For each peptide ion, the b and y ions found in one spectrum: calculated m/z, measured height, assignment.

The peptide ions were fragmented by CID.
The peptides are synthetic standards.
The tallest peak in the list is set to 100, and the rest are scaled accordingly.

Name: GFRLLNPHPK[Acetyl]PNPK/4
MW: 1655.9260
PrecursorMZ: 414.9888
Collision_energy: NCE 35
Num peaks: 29
181.10 1 b3++
205.10 3 b2
228.13 2 y4++
237.64 2 b4++
244.17 2 y2
287.16 2 y7+++
294.19 19 b5++
319.52 12 y8+++
351.21 12 b6++
357.53 5 y9+++
361.71 99 y6++
395.22 3 y10+++
399.73 2 b7++
401.56 2 b10+++
430.24 52 y7++
455.26 6 y4
468.26 34 b8++
471.93 3 b12+++
474.28 8 b4
478.77 92 y8++
484.95 81 y12+++
516.79 1 b9++
533.98 6 y13+++
535.79 100 y9++
587.37 6 b5
592.33 10 y10++
601.84 5 b10++
701.41 4 b6
722.42 9 y6

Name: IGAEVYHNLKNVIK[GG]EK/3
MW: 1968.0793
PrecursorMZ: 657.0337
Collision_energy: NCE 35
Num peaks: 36
242.15 6 b3
259.65 2 y3++
276.16 5 y2
371.19 9 b4
385.70 2 b7++
422.75 2 y6++
442.72 10 b8++
470.26 10 b5
486.80 9 y7++
499.26 4 b9++
518.29 18 y3
543.34 10 y8++
563.31 15 b10++
600.36 40 y9++
620.33 30 b11++
631.38 37 y4
633.32 11 b6
668.89 12 y10++
669.86 18 b12++
726.40 6 b13++
730.45 16 y5
750.42 100 y11++
770.38 5 b7
799.95 68 y12++
844.49 37 y6
847.47 16 b14++
864.48 57 y13++
884.43 9 b8
899.99 55 y14++
911.99 18 b15++
928.50 55 y15++
972.58 2 y7
997.51 17 b9
1085.67 2 y8
1125.61 2 b10
1199.71 1 y9

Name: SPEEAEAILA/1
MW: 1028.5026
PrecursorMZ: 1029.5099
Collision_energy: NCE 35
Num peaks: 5
514.21 3 b5
643.26 5 b6
714.29 24 b7
827.38 100 b8
940.46 90 b9

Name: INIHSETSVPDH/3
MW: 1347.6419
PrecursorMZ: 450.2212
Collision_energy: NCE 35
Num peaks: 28
156.08 9 y1
184.58 7 y3++
228.13 13 b2
234.12 4 y4++
271.10 2 y2
277.63 2 y5++
328.16 6 y6++
341.22 2 b3
347.68 8 b6++
368.16 100 y3
392.68 2 y7++
398.20 10 b7++
436.19 1 y8++
441.72 4 b8++
467.22 17 y4
478.28 4 b4
491.25 11 b9++
504.72 10 y9++
554.26 21 y5
561.26 48 y10++
597.29 1 b11++
618.29 53 y11++
655.30 8 y6
694.35 5 b6
795.40 4 b7
871.38 3 y8
882.43 9 b8
981.50 2 b9

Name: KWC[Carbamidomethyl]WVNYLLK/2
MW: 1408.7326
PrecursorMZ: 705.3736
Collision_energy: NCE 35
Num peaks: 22
260.20 11 y2
315.18 6 b2
373.28 7 y3
437.71 1 b6++
475.21 6 b3
519.24 11 b7++
536.34 8 y4
548.29 2 y8++
575.78 2 b8++
632.32 11 b9++
641.33 39 y9++
650.39 24 y5
661.29 7 b4
749.46 26 y6
760.36 11 b5
874.40 11 b6
935.53 60 y7
1037.47 21 b7
1095.57 100 y8
1150.55 39 b8
1263.63 35 b9
1281.64 96 y9

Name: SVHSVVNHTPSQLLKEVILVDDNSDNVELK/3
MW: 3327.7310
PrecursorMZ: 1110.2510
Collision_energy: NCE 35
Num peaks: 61
389.24 3 y3
411.20 2 b4
481.25 2 b9++
488.31 2 y4
510.27 3 b5
573.29 2 b11++
602.35 4 y5
609.34 9 b6
624.29 4 y11++
637.32 6 b12++
680.83 3 y12++
693.86 8 b13++
717.38 3 y6
723.38 6 b7
737.38 3 y13++
750.40 15 b14++
804.41 8 y7
814.45 5 b15++
851.43 3 y15++
860.44 11 b8
878.97 14 b16++
915.48 12 y16++
918.45 21 y8
928.50 34 b17++
961.48 19 b9
972.02 6 y17++
985.05 54 b18++
1028.56 13 y18++
1033.48 27 y9
1041.59 64 b19++
1058.54 6 b10
1091.12 100 b20++
1092.59 84 y19++
1136.11 5 y20++
1145.57 3 b11
1148.51 62 y10
1184.63 5 y21++
1206.15 9 b22++
1235.16 9 y22++
1247.57 46 y11
1263.17 10 b23++
1273.63 4 b12
1303.69 5 y23++
1306.69 5 b24++
1360.66 40 y12
1364.20 11 b25++
1386.71 10 b13
1410.24 12 y25++
1421.22 6 b26++
1459.78 8 y26++
1470.76 20 b27++
1473.74 23 y13
1499.80 14 b14
1503.29 12 y27++
1535.28 17 b28++
1571.82 4 y28++
1572.81 9 y14
1591.82 8 b29++
1627.89 2 b15
1701.85 6 y15
1829.95 2 y16

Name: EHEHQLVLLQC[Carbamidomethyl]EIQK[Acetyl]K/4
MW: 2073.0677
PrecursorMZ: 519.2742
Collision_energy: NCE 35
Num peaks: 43
198.58 7 b3++
229.81 2 y5+++
279.68 13 y4++
291.81 8 b7+++
317.22 11 y2
325.84 1 y7+++
331.14 2 b5++
344.21 4 y5++
367.20 4 b9+++
387.68 2 b6++
401.23 6 y9+++
409.89 65 b10+++
424.22 31 y6++
434.25 1 y10+++
437.21 5 b7++
445.28 74 y3
463.23 59 b11+++
471.94 1 y11+++
488.25 7 y7++
493.76 22 b8++
506.25 82 b12+++
533.21 1 b4
543.94 44 b13+++
550.30 63 b9++
558.36 100 y4
560.32 10 y13+++
586.63 6 b14+++
601.33 3 y9++
603.33 1 y14+++
614.33 54 b10++
643.33 47 b15+++
649.02 13 y15+++
650.87 2 y10++
661.27 1 b5
687.40 37 y5
694.34 24 b11++
707.41 1 y11++
758.86 83 b12++
815.41 2 b13++
847.43 31 y6
873.42 3 b7
879.44 2 b14++
986.51 3 b8